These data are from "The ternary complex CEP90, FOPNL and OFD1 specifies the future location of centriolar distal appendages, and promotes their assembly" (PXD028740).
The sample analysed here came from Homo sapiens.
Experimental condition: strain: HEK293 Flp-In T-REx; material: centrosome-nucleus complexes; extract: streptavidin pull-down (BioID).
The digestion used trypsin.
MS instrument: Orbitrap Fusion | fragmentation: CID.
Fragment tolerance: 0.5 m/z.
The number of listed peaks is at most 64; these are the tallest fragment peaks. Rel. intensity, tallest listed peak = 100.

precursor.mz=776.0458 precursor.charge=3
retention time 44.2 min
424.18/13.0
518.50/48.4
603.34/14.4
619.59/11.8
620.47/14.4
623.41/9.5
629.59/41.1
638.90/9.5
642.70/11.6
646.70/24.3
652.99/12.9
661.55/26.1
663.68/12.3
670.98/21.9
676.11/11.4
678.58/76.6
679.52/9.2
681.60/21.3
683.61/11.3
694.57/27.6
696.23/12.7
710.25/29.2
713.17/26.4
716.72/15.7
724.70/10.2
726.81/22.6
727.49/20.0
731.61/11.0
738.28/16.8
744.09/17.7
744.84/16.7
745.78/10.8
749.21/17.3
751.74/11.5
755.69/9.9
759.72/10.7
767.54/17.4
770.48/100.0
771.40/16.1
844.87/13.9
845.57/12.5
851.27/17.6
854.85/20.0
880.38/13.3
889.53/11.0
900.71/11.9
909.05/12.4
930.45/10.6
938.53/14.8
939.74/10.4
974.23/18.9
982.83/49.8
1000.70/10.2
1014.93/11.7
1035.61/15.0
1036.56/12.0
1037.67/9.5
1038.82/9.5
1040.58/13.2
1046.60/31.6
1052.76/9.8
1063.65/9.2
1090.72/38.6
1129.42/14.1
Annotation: y9(2+) at 518.50; y12(2+) at 694.57; precursor-H2O(3+) at 770.48; y15(2+) at 844.87; y16(2+) at 909.05; y8 at 938.53; y17(2+) at 982.83; y9 at 1035.61; y9 isotope at 1036.56; y18(2+) at 1046.60; b19(2+) at 1090.72
Top hit: M[Oxidation]SQFQSLTHQSPPQQNVQPK, probability 99%
PTMs: oxidation on M1; Molecular formula: C99H156N30O33S; Theoretical neutral mass: 2325.1172 Da; Error: -0.7 ppm; Matched intensity: 30%; Backbone bonds with an ion: 8 of 19; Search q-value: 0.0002; Protein: Bromodomain-containing protein 4 (BRD4, O60885); Location: 1073-1092; Organism: Homo sapiens; Cleavage: one end was not made by the enzyme; Order not shown by the fragments: M1-S2, S6-T8, H9-S11, P13-P19